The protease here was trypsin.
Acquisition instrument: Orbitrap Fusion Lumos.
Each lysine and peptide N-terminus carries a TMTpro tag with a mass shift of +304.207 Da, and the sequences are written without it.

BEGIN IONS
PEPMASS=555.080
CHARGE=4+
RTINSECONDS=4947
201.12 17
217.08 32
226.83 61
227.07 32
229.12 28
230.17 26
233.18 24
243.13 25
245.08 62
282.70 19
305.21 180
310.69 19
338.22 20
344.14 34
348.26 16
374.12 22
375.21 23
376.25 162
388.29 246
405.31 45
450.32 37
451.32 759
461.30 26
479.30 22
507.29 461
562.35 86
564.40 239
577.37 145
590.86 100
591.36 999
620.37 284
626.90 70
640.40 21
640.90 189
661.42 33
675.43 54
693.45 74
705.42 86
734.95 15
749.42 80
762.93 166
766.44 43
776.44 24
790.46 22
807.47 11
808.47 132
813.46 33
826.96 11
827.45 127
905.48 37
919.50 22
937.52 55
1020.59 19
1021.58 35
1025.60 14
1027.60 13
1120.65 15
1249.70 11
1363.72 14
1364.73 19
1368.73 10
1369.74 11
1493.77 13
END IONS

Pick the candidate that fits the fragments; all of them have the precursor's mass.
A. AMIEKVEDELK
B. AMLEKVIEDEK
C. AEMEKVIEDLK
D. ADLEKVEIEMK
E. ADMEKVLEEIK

Best fit: A
b and y ions matched in the spectrum: 16 for A, 9 for B, 7 for C, 3 for D and 7 for E.

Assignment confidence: almost certain, 99%
Annotation: y1 = 451.32 | y2 = 564.40 | y2++ = 282.70 | y3 = 693.45 | y4 = 808.47 | y5 = 937.52 | y7++ = 734.95 | b1 = 376.25 | b2 = 507.29 | b3 = 620.37 | b4 = 749.42 | b5++ = 591.36 | b6++ = 640.90 | b7++ = 705.42 | b8++ = 762.93 | b9++ = 827.45 | y3-H2O = 675.43 | y3-H2O++ = 338.22 | y4-H2O = 790.46 | y5-H2O = 919.50 | a1 = 348.26 | a2 = 479.30 | int VE-CO = 201.12 | int ED-CO = 217.08 | int ED-H2O = 227.07 | int VE = 229.12 | int IE = 243.13 | int ED = 245.08 | int VED = 344.14 | int EDE = 374.12 | int EK = 562.35 | int EKV = 661.42 | int KVED = 776.44 | cleaved tag = 305.21